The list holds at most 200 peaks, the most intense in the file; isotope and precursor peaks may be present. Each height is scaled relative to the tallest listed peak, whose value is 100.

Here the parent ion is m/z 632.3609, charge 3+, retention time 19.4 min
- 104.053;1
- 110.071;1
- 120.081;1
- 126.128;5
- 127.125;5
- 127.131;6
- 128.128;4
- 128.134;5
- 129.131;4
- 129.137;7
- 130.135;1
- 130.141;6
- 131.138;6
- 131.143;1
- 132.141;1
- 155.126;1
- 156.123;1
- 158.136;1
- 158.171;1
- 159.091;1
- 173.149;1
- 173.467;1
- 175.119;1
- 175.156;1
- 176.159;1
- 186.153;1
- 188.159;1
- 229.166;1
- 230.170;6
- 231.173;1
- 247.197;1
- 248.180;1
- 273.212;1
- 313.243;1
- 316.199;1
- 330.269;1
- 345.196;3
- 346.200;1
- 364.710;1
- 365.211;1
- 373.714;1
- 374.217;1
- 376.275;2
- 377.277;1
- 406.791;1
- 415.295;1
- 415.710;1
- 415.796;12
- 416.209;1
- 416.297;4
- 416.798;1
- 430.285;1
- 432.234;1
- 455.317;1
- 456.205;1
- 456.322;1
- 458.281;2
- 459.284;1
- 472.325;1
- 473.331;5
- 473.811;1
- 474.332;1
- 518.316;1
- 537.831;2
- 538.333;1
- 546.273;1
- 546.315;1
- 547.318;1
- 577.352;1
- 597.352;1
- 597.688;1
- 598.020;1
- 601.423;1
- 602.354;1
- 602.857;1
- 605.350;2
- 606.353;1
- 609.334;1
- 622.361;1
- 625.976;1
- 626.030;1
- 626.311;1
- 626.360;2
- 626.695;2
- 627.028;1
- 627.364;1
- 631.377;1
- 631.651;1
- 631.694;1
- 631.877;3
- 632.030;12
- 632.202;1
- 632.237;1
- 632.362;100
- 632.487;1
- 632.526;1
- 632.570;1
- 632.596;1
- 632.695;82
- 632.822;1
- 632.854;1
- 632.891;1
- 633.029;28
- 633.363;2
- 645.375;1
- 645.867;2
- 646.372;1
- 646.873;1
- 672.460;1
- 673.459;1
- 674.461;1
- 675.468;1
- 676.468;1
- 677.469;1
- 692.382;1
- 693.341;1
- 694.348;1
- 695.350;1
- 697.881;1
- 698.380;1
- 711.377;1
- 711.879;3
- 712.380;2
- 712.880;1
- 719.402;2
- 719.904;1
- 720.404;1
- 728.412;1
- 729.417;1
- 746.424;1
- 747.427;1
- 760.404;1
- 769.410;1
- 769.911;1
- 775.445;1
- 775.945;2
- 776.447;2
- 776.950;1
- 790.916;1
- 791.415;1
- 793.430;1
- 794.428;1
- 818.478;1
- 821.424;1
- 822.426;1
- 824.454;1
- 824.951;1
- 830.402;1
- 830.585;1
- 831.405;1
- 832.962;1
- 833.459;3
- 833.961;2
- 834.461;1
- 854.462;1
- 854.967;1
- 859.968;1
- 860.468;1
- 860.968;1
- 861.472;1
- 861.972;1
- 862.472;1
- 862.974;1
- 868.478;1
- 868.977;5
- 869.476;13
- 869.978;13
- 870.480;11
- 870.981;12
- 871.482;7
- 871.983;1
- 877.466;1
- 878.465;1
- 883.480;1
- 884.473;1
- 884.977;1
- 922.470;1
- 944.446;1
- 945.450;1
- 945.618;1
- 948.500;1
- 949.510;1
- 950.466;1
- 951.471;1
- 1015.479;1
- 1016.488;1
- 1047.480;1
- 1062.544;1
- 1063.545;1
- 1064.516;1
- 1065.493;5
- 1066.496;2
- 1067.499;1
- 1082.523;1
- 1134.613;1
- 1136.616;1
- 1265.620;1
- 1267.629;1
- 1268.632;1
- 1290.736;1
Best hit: (tmt)-DLFSEEDK(tmt)PK(tmt)
How sure: 0.99
Modifications: a TMT 6/10/11-plex tag on the N-terminus, a TMT 6/10/11-plex tag on K8 and a TMT 6/10/11-plex tag on K10 | Calculated mass: 1894.0656 Da | Precursor mass error: -2.5 ppm | Cleavages seen: 9 of 9 | Precursor neutral mass: 1894.061 Da
Fragment annotation: imm(F) 120.081 | reporter 126.128 | reporter 127.125 | reporter 127.131 | reporter 128.128 | reporter 128.134 | reporter 129.131 | reporter 129.137 | reporter 130.135 | reporter 130.141 | reporter 131.138 | reporter 131.143 | reporter 13C 132.141 | cleaved tag 230.170 | cleaved tag 13C 231.173 | b1 345.196 | b1 13C 346.200 | y1 376.275 | y1 13C 377.277 | y3^2+ 415.796 | y3^2+ 13C 416.297 | y3^2+ 13C2 416.798 | a2 430.285 | y2-18 455.317 | y2-18 13C 456.322 | b2 458.281 | b2 13C 459.284 | y2 473.331 | y2 13C 474.332 | y5^2+ 537.831 | y5^2+ 13C 538.333 | a3 577.352 | y6^2+ 602.354 | y6^2+ 13C 602.857 | b3 605.350 | b3 13C 606.353 | precursor-18^3+ 626.360 | precursor-18^3+ 13C 626.695 | precursor-18^3+ 13C2 627.028 | precursor-18^3+ 13C3 627.364 | precursor^3+ 632.362 | y7^2+ 645.867 | y7^2+ 13C 646.372 | y7^2+ 13C2 646.873 | b4 692.382 | b8^2+ 711.879 | b8^2+ 13C 712.380 | b8^2+ 13C2 712.880 | y8^2+ 719.402 | y8^2+ 13C 719.904 | y8^2+ 13C2 720.404 | b9^2+ 760.404 | y9^2+ 775.945 | y9^2+ 13C 776.447 | y9^2+ 13C2 776.950 | a5 793.430 | a5 13C 794.428 | b5 821.424 | b5 13C 822.426 | y3 830.585 | a6 922.470 | y4 945.618 | b6 950.466 | b6 13C 951.471 | b7-18 1047.480 | b7 1065.493 | b7 13C 1066.496 | b7 13C2 1067.499 | y7 1290.736

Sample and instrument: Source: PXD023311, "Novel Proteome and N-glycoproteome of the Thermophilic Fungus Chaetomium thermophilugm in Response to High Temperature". The sample originates from Thermochaetoides thermophila. Conditions of this sample: strain: CGMCC 3.17990; material: mycelium; medium: CCM medium; time: 3 days growth; temperature: 30, 50 and 55 °C mixed in one TMT set; fraction: 10. Protease for the digest: trypsin. Which instrument and fragmentation? Q Exactive Plus and HCD.